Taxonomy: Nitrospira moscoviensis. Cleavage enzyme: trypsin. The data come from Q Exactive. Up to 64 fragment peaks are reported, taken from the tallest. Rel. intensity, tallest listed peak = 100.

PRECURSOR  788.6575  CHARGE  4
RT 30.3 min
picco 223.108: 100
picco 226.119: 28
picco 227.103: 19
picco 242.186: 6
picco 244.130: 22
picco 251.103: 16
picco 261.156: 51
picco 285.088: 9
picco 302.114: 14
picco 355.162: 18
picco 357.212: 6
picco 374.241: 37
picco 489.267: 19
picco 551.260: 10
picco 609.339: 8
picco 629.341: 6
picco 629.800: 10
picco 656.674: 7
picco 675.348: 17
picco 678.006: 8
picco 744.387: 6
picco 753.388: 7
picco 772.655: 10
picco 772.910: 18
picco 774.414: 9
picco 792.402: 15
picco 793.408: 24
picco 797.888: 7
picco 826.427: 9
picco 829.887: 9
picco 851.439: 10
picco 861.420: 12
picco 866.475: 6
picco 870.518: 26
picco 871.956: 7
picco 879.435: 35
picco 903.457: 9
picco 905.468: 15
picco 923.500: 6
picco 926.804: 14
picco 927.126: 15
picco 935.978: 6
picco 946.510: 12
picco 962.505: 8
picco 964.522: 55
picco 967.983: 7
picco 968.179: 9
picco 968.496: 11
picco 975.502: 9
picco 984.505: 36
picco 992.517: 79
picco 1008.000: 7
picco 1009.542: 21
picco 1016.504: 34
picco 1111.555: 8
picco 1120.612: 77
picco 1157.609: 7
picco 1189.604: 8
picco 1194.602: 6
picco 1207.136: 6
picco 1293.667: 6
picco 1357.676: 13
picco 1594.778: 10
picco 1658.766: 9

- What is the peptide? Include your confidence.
  SYSGRIQSLKPEQIERLGGM[+15.9949]MVWDLNK (fairly high, 90%) / SYSGRIQSLKPEQIERLGGMM[+15.9949]VWDLNK (very low, 10%)

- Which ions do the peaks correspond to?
  m/z 223.11: a2
m/z 992.52: b9
m/z 1120.61: b10
m/z 964.52: a9
m/z 261.16: y2
m/z 374.24: y3
m/z 984.51: y17-CH4SO++
m/z 879.44: b8
m/z 1016.50: y17++
m/z 793.41: b21+++
m/z 244.13: y2-NH3
m/z 227.10: internal PE
m/z 489.27: y4
m/z 772.91: precursor-CH4SO++++ isotope
m/z 355.16: internal PEQ
m/z 675.35: y5
m/z 251.10: b2
m/z 792.40: b7
m/z 302.11: internal WD
m/z 926.80: b24+++
m/z 861.42: b8-H2O
m/z 851.44: a8
m/z 772.66: precursor-CH4SO++++
m/z 551.26: b5
m/z 826.43: b22+++
m/z 903.46: y15++
m/z 774.41: y6
m/z 1189.60: b21++
m/z 609.34: b11++
m/z 678.01: y17+++
m/z 753.39: internal PEQIER
m/z 967.98: y16++
m/z 1008.00: y17-NH3++
m/z 242.19: internal LK
m/z 357.21: y3-NH3
m/z 935.98: y16-CH4SO++

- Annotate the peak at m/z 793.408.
  The ion at m/z 793.408 is b21+++, corresponding to the first 21 residues (SYSGRIQSLKPEQIERLGGMM), charge 3+.

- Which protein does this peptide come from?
  Putative Nitrite oxidoreductase, alpha subunit (NITMOv2_4033, A0A0K2GIJ5), residues 413 to 439; the same sequence is also encoded elsewhere (other genes: 4).

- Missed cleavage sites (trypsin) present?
  Number missed: 2, directly after R5 and R16.

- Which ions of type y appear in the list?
  y2, y3, y4, y5, y6, y15, y16 and y17.